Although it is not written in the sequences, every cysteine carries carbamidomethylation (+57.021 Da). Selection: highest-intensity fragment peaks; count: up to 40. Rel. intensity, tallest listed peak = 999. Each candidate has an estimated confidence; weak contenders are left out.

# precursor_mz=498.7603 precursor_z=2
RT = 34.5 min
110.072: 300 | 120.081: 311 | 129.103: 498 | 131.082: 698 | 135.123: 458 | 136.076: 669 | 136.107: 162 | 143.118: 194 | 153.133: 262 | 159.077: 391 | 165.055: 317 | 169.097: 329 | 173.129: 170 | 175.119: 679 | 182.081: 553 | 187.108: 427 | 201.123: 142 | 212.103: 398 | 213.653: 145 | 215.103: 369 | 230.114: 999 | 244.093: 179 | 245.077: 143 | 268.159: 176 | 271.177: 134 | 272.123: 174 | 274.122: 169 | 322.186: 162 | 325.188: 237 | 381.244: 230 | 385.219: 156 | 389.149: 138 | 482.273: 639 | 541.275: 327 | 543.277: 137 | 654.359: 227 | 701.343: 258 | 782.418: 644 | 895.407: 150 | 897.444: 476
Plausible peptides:
1) VDGALCLDK(+6.02) - 0.99
Modified residues: a heavy SILAC label on K9 | Monoisotopic mass: 995.5053 Da | Error: +0.7 ppm | Intensity explained: 32% | Cleavages seen: 8 of 8 | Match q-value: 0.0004 | Residues whose order the peaks leave open: none
Annotated peaks:
153.13,y1 +K(+6.02)
268.16,y2 +D
381.24,y3 +L
541.28,y4 +C
654.36,y5 +L
782.42,y7 +GA
897.44,y8 +D
215.10,b2 +VD
272.12,b3 +G
135.12,y1-H2O
136.11,y1-NH3
187.11,a2
244.09,int DGA
389.15,int CLD

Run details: In terms of species, the sample is from Mus musculus. Sample details: treatment: pulsed SILAC heavy lysine diet. The digest was prepared with trypsin. How were the ions fragmented? By HCD.